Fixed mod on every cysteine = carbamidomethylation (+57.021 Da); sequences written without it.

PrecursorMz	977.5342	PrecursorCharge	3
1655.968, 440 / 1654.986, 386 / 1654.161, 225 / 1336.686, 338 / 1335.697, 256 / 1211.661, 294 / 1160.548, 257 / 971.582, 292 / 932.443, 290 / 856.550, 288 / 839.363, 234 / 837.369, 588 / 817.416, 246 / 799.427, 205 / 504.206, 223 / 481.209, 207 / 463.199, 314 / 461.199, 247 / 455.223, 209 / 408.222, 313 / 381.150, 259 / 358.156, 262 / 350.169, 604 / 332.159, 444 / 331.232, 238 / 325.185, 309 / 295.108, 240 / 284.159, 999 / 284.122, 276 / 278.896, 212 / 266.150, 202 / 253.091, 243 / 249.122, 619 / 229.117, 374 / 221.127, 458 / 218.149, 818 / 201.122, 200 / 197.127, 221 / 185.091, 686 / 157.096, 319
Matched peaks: 218.15 is y2 +AK | 331.23 is y3 +I | 856.55 is y8 | 971.58 is y9 +D | 1654.99 is y15 | 185.09 is b2 +SP | 284.16 is b3 +V | 201.12 is y2-NH3 | 266.15 is b3-H2O | 157.10 is a2 | 325.19 is internal PLN
Hits:
  SPVVGDYMLQSVPLNFLVDKNGIIIAK, probability 90%
Mods: none
Calculated mass: 2929.5987 Da
Intensity explained: 34%
Backbone bonds with an ion: 7 of 26
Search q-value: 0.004
From protein: Alkyl hydroperoxide reductase/ Thiol specific antioxidant/ Mal allergen (Fjoh_3383, A5FEG4)
Measured neutral mass: 2929.581 Da
Residues whose order the peaks leave open: S1-P2, V4-V12, P13-V18, K20-I24, A26-K27

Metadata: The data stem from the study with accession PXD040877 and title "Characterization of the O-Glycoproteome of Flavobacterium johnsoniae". Source organism: Flavobacterium johnsoniae UW101. Sample details: strain: UW101; material: soluble fraction; extract: SDS-PAGE gel bands, trypsin digest. Enzyme: trypsin. The instrument used was Orbitrap Fusion Lumos.